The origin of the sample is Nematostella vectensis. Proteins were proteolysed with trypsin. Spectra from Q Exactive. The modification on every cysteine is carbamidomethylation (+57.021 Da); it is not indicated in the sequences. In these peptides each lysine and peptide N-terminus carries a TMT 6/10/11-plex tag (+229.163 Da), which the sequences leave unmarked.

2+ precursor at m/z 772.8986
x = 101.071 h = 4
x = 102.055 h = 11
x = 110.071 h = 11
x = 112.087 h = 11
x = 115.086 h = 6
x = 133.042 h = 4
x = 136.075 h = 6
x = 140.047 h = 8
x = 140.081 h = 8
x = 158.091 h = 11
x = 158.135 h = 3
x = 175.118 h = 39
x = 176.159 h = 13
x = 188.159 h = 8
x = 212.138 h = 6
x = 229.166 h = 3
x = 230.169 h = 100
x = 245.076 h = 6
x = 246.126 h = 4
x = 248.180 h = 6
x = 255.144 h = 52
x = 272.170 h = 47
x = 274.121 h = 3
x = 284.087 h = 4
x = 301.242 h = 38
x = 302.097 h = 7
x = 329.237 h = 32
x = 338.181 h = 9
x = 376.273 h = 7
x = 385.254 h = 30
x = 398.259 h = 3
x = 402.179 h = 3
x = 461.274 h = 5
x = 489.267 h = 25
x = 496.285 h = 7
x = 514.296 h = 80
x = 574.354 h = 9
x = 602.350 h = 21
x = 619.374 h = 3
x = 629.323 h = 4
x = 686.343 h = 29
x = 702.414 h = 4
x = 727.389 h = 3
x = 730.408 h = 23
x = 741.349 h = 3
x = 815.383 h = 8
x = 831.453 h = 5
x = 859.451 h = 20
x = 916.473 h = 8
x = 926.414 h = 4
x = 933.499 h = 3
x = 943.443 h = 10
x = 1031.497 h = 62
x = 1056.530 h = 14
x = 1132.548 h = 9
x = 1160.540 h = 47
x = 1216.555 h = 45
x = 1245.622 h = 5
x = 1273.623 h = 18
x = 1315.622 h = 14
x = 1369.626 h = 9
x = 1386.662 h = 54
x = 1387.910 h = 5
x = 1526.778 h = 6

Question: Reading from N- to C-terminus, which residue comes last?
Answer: Arginine [R].

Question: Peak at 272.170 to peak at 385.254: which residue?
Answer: The observed gap, 113.084, agrees with the residue mass of leucine or isoleucine (L/I), 113.084.

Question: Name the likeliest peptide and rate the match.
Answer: VCLQEGDEIPR - 99%

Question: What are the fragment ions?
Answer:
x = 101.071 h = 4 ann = Q immonium
x = 102.055 h = 11 ann = E immonium
x = 110.071 h = 11 ann = n/a
x = 112.087 h = 11 ann = R-NH3 immonium
x = 115.086 h = 6 ann = n/a
x = 133.042 h = 4 ann = C(cam) immonium
x = 136.075 h = 6 ann = n/a
x = 140.047 h = 8 ann = n/a
x = 140.081 h = 8 ann = n/a
x = 158.091 h = 11 ann = y1-NH3
x = 158.135 h = 3 ann = n/a
x = 175.118 h = 39 ann = y1
x = 176.159 h = 13 ann = n/a
x = 188.159 h = 8 ann = n/a
x = 212.138 h = 6 ann = n/a
x = 229.166 h = 3 ann = n/a
x = 230.169 h = 100 ann = cleaved tag
x = 245.076 h = 6 ann = int DE
x = 246.126 h = 4 ann = int CL-CO
x = 248.180 h = 6 ann = n/a
x = 255.144 h = 52 ann = y2-NH3
x = 272.170 h = 47 ann = y2
x = 274.121 h = 3 ann = int CL
x = 284.087 h = 4 ann = int EGD-H2O
x = 301.242 h = 38 ann = a1
x = 302.097 h = 7 ann = int EGD
x = 329.237 h = 32 ann = b1
x = 338.181 h = 9 ann = n/a
x = 376.273 h = 7 ann = n/a
x = 385.254 h = 30 ann = y3
x = 398.259 h = 3 ann = n/a
x = 402.179 h = 3 ann = int CLQ
x = 461.274 h = 5 ann = a2
x = 489.267 h = 25 ann = b2
x = 496.285 h = 7 ann = y4-H2O
x = 514.296 h = 80 ann = y4
x = 574.354 h = 9 ann = a3
x = 602.350 h = 21 ann = b3
x = 619.374 h = 3 ann = n/a
x = 629.323 h = 4 ann = y5
x = 686.343 h = 29 ann = y6
x = 702.414 h = 4 ann = a4
x = 727.389 h = 3 ann = n/a
x = 730.408 h = 23 ann = b4
x = 741.349 h = 3 ann = n/a
x = 815.383 h = 8 ann = y7
x = 831.453 h = 5 ann = a5
x = 859.451 h = 20 ann = b5
x = 916.473 h = 8 ann = b6
x = 926.414 h = 4 ann = y8-NH3
x = 933.499 h = 3 ann = n/a
x = 943.443 h = 10 ann = y8
x = 1031.497 h = 62 ann = b7
x = 1056.530 h = 14 ann = y9
x = 1132.548 h = 9 ann = a8
x = 1160.540 h = 47 ann = b8
x = 1216.555 h = 45 ann = y10
x = 1245.622 h = 5 ann = a9
x = 1273.623 h = 18 ann = b9
x = 1315.622 h = 14 ann = n/a
x = 1369.626 h = 9 ann = n/a
x = 1386.662 h = 54 ann = n/a
x = 1387.910 h = 5 ann = n/a
x = 1526.778 h = 6 ann = n/a

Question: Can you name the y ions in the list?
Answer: y1, y2, y3, y4, y5, y6, y7, y8, y9 and y10.

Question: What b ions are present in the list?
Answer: b1, b2, b3, b4, b5, b6, b7, b8 and b9.

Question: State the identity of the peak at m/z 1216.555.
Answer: m/z 1216.555 corresponds to y10, i.e. the last 10 residues (CLQEGDEIPR), charge 1+.